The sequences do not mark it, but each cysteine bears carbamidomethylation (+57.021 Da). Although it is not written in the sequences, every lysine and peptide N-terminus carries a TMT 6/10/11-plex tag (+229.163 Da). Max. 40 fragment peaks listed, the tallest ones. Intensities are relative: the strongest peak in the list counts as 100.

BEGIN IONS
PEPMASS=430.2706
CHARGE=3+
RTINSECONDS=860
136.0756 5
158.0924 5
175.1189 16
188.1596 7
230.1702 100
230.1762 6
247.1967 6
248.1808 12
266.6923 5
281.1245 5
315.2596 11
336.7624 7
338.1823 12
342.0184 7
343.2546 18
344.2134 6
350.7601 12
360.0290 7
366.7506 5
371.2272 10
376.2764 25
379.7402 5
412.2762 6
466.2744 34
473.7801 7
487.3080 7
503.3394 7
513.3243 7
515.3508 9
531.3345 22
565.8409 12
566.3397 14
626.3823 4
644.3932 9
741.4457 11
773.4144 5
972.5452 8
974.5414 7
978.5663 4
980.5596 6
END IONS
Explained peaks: 376.2764 (y1), 266.6923 (y2^2+), 379.7402 (y4^2+), 473.7801 (y6^2+), 343.2546 (b1), 531.3345 (b3), 515.3508 (y2-17), 644.3932 (y3-17), 741.4457 (y4-17), 371.2272 (y4-17^2+), 412.2762 (b2-18), 513.3243 (b3-18), 315.2596 (a1), 503.3394 (a3), 230.1702 (tag ion)
Call: ISTPERK [95%]
PTMs: only the fixed ones
Precursor error: -1.3 ppm
Share of listed intensity explained: 53%
Bonds covered: 4 of 6
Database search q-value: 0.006
Source protein: Microtubule-associated protein (Map2, A0A8I6GHK9)
Protein's organism: Rattus norvegicus
Measured neutral mass: 1287.790 Da
Order not shown by the fragments: S2-T3, P4-E5

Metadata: Derived from Rattus norvegicus. Recorded for this sample: material: whole brain. The sample was digested using trypsin. Instrument: Orbitrap Fusion (fragmentation by HCD).